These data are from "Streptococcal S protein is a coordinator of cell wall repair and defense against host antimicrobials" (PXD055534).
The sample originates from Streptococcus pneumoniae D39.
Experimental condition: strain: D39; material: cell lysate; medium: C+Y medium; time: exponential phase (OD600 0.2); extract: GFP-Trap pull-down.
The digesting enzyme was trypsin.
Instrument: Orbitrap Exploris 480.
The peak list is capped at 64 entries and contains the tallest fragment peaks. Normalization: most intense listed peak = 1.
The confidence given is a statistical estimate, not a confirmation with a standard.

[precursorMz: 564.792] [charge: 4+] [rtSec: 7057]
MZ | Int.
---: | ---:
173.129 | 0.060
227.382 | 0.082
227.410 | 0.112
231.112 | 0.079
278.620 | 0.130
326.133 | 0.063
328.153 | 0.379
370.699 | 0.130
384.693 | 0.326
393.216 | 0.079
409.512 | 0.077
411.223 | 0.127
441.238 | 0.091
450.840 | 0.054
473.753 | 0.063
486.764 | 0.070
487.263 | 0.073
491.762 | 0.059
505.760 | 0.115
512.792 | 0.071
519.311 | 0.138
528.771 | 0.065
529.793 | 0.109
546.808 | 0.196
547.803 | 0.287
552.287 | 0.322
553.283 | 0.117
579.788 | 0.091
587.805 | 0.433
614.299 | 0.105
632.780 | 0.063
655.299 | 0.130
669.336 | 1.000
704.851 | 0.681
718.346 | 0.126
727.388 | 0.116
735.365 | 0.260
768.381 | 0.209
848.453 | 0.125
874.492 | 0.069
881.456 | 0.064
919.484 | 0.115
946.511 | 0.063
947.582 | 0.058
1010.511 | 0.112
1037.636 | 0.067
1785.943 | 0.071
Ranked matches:
1. KTVYENIAYAMEVIGENRR (prob. 0.90)
Chemical formula: C98H158N28O31S | Theoretical neutral mass: 2255.1369 Da | Explained intensity: 46% | Cleavages seen: 6 of 18 | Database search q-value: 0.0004 | Protein: Cell division ATP-binding protein FtsE (ftsE, A0A0H2ZM82) | Observed mass: 2255.139 Da | Order taken from the database: K1-N6, E12-R19
Marked peaks: y8^2+ 486.764 | y8^2+ isotope 487.263 | y9^2+ 552.287 | y10^2+ 587.805 | y5-17 614.299 | y11^2+ 669.336 | y12^2+ 704.851 | b6-17 718.346 | y6-17 727.388 | b6 735.365 | b7 848.453 | b8 919.484